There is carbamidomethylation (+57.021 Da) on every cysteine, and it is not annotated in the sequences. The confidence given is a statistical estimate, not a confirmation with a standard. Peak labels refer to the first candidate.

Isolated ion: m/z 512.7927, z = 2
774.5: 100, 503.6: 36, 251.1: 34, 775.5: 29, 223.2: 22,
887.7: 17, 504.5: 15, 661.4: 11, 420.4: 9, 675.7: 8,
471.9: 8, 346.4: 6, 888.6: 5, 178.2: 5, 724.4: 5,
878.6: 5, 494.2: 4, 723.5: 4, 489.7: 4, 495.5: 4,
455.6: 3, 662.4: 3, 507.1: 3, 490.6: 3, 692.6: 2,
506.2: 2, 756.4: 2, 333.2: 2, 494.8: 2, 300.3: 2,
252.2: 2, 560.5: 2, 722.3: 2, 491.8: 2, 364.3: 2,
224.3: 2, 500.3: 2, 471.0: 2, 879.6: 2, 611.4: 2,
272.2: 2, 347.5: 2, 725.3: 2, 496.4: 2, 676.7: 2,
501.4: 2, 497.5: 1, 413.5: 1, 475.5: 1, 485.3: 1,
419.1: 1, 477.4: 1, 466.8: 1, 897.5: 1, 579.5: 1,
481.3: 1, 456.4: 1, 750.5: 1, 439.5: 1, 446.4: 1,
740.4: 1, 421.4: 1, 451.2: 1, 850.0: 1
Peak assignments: {"774.5": "y7", "503.6": "prec-H2O^2", "251.1": "b2", "775.5": "y7 isotope", "223.2": "a2", "887.7": "y8", "661.4": "y6", "346.4": "b3-H2O", "888.6": "y8 isotope", "878.6": "b8", "662.4": "y6 isotope", "692.6": "b6", "756.4": "y7-H2O", "333.2": "y3", "879.6": "b8 isotope"}
Likeliest peptide: HILTNIGEK 0.99
Formula: C45H77N13O14; Calculated monoisotopic mass: 1023.5713 Da; Mass error: -0.4 ppm; Bonds covered: 5 of 8; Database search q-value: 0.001; Observed mass: 1023.571 Da; Residues the ladder does not order: T4-I6, G7-E8

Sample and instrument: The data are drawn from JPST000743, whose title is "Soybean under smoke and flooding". Gel-free/label-free proteomics of soybean root including hypocotyl; protein extraction, tryptic digestion, nanoLC-MS/MS on an LTQ Orbitrap. Recorded for this sample: organism: Glycine max. The enzyme used for digestion was trypsin. Spectra were acquired on LTQ Orbitrap. Fragment m/z values are accurate only to about 0.5.